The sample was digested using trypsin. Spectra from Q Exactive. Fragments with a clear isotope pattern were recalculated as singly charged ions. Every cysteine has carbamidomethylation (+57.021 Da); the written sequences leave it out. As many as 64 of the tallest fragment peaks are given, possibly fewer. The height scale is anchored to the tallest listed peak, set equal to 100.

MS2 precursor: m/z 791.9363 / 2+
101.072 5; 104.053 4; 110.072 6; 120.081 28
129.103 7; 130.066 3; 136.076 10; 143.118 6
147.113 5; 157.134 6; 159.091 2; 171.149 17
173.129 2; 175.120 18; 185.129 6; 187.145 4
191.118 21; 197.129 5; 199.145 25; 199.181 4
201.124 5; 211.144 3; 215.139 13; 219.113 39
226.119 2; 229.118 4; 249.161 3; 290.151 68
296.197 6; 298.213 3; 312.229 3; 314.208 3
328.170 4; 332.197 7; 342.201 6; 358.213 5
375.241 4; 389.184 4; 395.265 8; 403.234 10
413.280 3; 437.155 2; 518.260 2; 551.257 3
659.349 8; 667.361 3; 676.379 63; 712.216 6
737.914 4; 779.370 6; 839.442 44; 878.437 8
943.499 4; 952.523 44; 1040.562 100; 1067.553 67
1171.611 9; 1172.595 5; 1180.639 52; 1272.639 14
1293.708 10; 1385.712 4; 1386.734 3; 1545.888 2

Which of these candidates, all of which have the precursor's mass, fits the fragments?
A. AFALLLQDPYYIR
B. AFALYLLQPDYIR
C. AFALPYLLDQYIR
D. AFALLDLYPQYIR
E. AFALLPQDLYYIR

Option D. Matched fragment ions of the b and y series: 7 for A, 6 for B, 6 for C, 9 for D and 7 for E.

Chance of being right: 99%
Fragment ions: 175.120 = y1, 676.379 = y5, 839.442 = y6, 952.523 = y7, 1067.553 = y8, 1180.639 = y9, 219.113 = b2, 290.151 = b3, 403.234 = b4, 659.349 = y5-NH3, 191.118 = a2, 375.241 = a4, 157.134 = int. AL-CO, 185.129 = int. AL, 201.124 = int. LD-CO, 226.119 = int. PQ, 229.118 = int. LD, 298.213 = int. ALL, 332.197 = int. FAL, 342.201 = int. LLD, 389.184 = int. YPQ, 101.072 = Q immonium, 120.081 = F immonium, 136.076 = Y immonium